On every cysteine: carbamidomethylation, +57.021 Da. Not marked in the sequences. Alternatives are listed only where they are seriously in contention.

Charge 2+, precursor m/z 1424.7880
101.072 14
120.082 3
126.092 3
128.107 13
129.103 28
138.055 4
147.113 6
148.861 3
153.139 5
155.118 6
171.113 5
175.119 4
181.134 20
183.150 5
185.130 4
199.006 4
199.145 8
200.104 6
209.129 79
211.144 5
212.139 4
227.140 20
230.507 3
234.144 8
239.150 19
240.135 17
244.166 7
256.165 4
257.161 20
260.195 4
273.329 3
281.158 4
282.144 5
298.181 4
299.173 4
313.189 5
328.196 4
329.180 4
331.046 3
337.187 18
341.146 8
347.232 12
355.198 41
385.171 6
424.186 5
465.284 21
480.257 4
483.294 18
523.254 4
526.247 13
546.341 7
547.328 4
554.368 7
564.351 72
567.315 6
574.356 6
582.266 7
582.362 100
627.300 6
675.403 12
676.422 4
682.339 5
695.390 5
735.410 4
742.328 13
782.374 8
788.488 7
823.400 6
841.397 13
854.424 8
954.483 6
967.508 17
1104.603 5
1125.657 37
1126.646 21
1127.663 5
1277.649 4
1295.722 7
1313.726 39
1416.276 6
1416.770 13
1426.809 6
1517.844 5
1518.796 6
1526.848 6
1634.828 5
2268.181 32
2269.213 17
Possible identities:
  (ac)-LAQKVPTADLEDVLPLAEDITNILSK - 40%
Peak annotations:
101.072: immonium Q
128.107: a1
129.103: y1-H2O
147.113: y1
183.150: int. LP-CO
185.130: int. LA
199.145: a2
200.104: int. AQ
209.129: b2-H2O
211.144: int. LP
227.140: b2
234.144: y2
257.161: int. QK
328.196: int. AQK
329.180: int. ITN
337.187: b3-H2O
347.232: y3
355.198: b3
385.171: int. PTAD
465.284: b4-H2O
483.294: b4
526.247: int. PLAED
554.368: a5
564.351: b5-H2O
574.356: y5
582.362: b5
627.300: int. PTADLE
675.403: y6
788.488: y7
1295.722: y12-H2O
1313.726: y12
1416.276: precursor-NH3++
1416.770: precursor-NH3++ M+1
1426.809: y13
1518.796: b14-NH3

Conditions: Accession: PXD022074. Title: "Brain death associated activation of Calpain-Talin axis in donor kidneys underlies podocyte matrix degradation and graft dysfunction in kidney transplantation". Source organism: Homo sapiens. The peptides result from digestion with trypsin. For these measurements the instrument was Q Exactive HF.